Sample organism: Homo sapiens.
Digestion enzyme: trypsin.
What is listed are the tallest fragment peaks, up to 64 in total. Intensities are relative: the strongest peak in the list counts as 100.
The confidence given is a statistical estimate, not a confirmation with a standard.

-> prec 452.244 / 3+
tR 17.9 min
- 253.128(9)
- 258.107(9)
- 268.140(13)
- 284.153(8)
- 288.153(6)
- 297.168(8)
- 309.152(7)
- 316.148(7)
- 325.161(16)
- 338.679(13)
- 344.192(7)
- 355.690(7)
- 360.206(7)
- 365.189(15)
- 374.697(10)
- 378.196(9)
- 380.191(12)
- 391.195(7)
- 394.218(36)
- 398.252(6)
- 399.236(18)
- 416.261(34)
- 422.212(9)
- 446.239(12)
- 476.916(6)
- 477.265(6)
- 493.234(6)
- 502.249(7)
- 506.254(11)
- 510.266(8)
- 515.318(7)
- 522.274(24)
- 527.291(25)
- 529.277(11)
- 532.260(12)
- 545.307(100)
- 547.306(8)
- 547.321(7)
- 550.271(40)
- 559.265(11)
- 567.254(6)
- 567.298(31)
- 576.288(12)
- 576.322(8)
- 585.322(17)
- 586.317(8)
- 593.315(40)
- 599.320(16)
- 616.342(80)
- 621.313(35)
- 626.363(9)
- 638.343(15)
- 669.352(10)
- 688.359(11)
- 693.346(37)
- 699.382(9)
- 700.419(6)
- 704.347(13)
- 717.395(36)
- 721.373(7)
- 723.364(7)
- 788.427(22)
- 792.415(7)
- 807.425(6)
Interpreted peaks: 258.107 internal EQ, 284.153 b4++, 325.161 b2-NH3, 398.252 y3-H2O, 399.236 y3-NH3, 416.261 y3, 422.212 b3-NH3, 446.239 parent-H2O+++, 527.291 y4-H2O, 545.307 y4, 550.271 b4-NH3, 567.298 b4, 576.322 y10-H2O++, 585.322 y10++, 599.320 y5-NH3, 616.342 y5, 621.313 b5-NH3, 638.343 b5, 699.382 y6-H2O, 717.395 y6, 721.373 b6-H2O, 788.427 y7, 792.415 b7-H2O
Peptide matches:
* (cam)-QRPQATAEQIR	more likely than not